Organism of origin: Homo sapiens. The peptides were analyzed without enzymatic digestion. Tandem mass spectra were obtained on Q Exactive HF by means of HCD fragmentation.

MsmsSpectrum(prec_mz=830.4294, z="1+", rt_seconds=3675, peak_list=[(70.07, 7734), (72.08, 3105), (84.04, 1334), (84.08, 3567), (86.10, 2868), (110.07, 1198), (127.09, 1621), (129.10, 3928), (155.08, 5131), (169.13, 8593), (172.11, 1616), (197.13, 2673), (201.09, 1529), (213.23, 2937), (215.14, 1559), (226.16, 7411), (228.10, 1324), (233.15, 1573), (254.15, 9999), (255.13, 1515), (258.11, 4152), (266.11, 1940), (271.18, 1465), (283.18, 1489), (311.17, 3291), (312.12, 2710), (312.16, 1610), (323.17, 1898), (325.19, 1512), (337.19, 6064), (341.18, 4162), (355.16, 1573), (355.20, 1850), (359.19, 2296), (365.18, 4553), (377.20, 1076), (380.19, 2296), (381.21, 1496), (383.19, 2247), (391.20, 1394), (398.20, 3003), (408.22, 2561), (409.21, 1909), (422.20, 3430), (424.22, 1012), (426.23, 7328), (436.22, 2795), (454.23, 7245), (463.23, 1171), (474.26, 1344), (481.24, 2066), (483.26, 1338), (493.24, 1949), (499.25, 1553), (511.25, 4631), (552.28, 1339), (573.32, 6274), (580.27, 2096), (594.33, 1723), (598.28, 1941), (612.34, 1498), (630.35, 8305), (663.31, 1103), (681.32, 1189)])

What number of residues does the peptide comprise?
Length: 9 residues.

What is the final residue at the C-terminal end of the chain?
Leucine or isoleucine, i.e. L/I.

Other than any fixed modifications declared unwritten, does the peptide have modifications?
No, there is none to report.

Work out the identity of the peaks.
* 254.15 = internal GPV
* 630.35 = y7
* 70.07 = imm. P
* 426.23 = a5
* 454.23 = b5
* 573.32 = y6
* 511.25 = b6
* 341.18 = internal PVGS
* 258.11 = b3
* 311.17 = internal GPVG
* 72.08 = imm. V
* 86.10 = imm. L/I
* 436.22 = b5-H2O
* 359.19 = y4-H2O
* 383.19 = internal EGPV
* 580.27 = b7-H2O
* 493.24 = b6-H2O
* 598.28 = b7
* 233.15 = y2
* 355.16 = b4
* 215.14 = y2-H2O
* 201.09 = b2
* 612.34 = y7-H2O
* 483.26 = a6
* 84.04 = imm. E-H2O
* 681.32 = b8-H2O
* 377.20 = y4

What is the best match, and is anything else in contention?
AEGPVGSTL
Estimated probability: 99%

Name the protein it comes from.
Caskin-2 (CASKIN2, Q8WXE0), residues 815 to 823.